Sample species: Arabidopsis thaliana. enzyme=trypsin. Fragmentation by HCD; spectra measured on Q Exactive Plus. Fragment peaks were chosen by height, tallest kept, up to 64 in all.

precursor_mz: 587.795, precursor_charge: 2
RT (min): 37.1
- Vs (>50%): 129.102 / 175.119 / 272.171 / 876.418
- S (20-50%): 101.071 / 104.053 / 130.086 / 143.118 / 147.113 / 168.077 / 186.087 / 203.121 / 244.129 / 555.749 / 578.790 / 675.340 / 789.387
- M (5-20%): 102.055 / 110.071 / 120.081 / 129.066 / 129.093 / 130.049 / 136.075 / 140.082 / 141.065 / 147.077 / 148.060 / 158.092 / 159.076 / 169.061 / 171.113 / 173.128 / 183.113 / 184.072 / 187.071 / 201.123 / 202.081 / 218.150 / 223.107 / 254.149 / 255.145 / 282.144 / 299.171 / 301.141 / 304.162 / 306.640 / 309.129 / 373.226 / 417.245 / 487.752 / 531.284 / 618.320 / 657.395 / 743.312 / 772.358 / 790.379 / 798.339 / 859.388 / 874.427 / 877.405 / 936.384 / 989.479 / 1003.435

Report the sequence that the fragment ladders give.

Precursor m/z 587.795 at 2+ works out to 1173.575 Da neutral mass.

Starting from water plus a proton (19.018), the y series reads from the C-terminus:
y1 175.119: +156.101 = R
y2 304.162: +129.043 = E
y3 417.245: +113.083 = L/I
y4 531.284: +114.039 = N
y5 618.320: +87.036 = S
y6 675.340: +57.020 = G
y7 789.387: +114.047 = N
y8 876.418: +87.031 = S
Delta mass, final y ion to intact peptide (MH+): 298.16 = a gap, left open

Reading the b ions from the N-terminus, with a proton (1.007) as the start:
b2 186.087: +185.080 = possibly A + N, or G + Q (order not shown)
b3 299.171: +113.084 = L/I

Reading, N- to C-terminus: {185.080}LSNGSNLER (unresolved stretches are given as masses). I and L are not distinguished.

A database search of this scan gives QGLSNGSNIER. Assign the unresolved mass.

185.080 Da is QG, whose residues add up to 185.080.
The whole peptide comes to 1173.574 Da, against 1173.575 measured.

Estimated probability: 0.99
Assigned peaks: 101.071 a1; 102.055 Imm-E; 158.092 a2; 168.077 b2-H2O; 169.061 b2-NH3; 175.119 y1; 186.087 b2; 282.144 b3-NH3; 299.171 b3; 304.162 y2; 417.245 y3; 531.284 y4; 578.790 p-H2O^2+; 618.320 y5; 675.340 y6; 772.358 y7-NH3; 789.387 y7; 859.388 y8-NH3; 876.418 y8